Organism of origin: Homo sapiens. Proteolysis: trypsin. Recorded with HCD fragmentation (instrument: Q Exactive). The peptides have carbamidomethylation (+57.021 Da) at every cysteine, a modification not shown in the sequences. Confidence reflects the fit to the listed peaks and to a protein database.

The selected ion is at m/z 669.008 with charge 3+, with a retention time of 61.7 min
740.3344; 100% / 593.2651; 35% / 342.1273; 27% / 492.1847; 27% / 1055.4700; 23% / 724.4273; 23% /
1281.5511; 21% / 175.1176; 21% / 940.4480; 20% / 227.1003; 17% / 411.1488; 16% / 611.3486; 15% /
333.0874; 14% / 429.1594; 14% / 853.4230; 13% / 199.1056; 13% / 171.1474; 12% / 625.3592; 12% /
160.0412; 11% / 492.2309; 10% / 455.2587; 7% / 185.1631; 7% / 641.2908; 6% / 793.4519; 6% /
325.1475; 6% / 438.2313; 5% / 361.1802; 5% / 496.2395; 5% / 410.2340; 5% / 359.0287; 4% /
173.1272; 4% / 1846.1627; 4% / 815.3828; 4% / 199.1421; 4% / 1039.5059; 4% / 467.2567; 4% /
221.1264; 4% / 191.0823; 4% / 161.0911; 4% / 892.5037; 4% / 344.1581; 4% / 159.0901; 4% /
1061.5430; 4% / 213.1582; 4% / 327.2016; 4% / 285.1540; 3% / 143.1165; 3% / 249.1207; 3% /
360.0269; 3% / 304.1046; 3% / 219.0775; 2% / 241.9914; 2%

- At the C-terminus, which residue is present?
  Arginine [R].

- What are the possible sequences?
  VVAQGVGIPEDSIFTMADR
Probability correct: 99%
Alternative assignments: -

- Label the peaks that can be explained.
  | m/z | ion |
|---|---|
| 740.3344 | y6 |
| 593.2651 | y5 |
| 342.1273 | internal-PED |
| 1055.4700 | y9 |
| 724.4273 | b8 |
| 1281.5511 | y11 |
| 175.1176 | y1 |
| 940.4480 | y8 |
| 227.1003 | internal-PE |
| 611.3486 | b7 |
| 429.1594 | internal-PEDS |
| 853.4230 | y7 |
| 199.1056 | internal-PE-CO |
| 171.1474 | a2 |
| 455.2587 | b5 |
| 641.2908 | y11(2+) |
| 438.2313 | b5-NH3 |
| 361.1802 | y3 |
| 199.1421 | b2 |
| 221.1264 | internal-FT-CO |
| 344.1581 | y3-NH3 |
| 327.2016 | internal-GVGI |
| 285.1540 | internal-QGV |
| 249.1207 | internal-FT |

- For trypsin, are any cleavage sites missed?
  It has none.

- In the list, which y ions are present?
  y1, y3, y5, y6, y7, y8, y9 and y11.

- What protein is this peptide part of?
  Protein AMBP (AMBP, P02760), residues 167 to 185.

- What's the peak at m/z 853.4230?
  It is y7 at m/z 853.4230: the last 7 residues (IFTMADR), charge 1+.